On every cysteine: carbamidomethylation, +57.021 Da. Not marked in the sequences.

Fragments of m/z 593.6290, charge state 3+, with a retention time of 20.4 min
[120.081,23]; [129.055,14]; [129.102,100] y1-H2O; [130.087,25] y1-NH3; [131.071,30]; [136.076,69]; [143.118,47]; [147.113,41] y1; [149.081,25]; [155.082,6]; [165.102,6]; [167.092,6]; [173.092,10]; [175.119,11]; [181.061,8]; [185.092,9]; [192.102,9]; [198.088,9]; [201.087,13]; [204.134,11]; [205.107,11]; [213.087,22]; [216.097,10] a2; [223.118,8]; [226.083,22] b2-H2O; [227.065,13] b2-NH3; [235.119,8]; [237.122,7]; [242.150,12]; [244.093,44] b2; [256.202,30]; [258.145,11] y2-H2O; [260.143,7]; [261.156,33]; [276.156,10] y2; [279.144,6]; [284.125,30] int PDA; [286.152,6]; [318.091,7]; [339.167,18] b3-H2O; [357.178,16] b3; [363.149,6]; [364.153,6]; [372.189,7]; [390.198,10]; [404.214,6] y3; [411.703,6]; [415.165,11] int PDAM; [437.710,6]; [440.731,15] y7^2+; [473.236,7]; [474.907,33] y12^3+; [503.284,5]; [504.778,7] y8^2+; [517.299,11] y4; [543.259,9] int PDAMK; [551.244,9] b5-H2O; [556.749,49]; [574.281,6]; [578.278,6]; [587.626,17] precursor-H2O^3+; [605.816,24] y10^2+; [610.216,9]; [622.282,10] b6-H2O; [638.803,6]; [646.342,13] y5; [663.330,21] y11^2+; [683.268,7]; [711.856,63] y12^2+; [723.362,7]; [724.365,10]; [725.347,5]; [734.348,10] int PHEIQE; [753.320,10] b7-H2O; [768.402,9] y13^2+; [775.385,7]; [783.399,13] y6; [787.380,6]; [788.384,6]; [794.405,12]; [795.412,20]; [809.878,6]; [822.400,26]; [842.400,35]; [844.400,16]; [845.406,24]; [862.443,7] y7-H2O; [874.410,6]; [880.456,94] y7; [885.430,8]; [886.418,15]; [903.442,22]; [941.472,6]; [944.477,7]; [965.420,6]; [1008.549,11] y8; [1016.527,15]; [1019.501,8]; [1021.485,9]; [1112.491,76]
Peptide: QDLPDAMKPHEIQEK
Est. probability: 0.99
Other contenders: none close
Monoisotopic mass: 1777.8669 Da
Precursor error: -1.0 ppm
Explained intensity: 44%
Bonds covered: 12 of 14
Source protein: ADP-ribosylation factor 6 (ARF6, P62330)
Position in protein: 124-138
Taxon: Homo sapiens
Precursor neutral mass: 1777.865 Da
Stretches of unproven order: Q1-D2, A6-M7

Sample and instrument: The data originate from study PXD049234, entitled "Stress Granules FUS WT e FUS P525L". Species sampled: Homo sapiens. The study characterises the protein content of stress granules in a neural human cell model carrying wild-type FUS or the ALS-linked FUS P525L mutant. Stress granules induced by arsenite were immunoprecipitated through GFP-tagged G3BP1, with beads-only controls, in triplicate. Recorded for this sample: material: stress granule immunoprecipitate; genotype: FUS wild type; treatment: anti-GFP pull-down (GFP-G3BP1); stress: sodium arsenite 0.5 mM. Protease used: trypsin. Spectra were recorded on Orbitrap Exploris 480 using HCD fragmentation.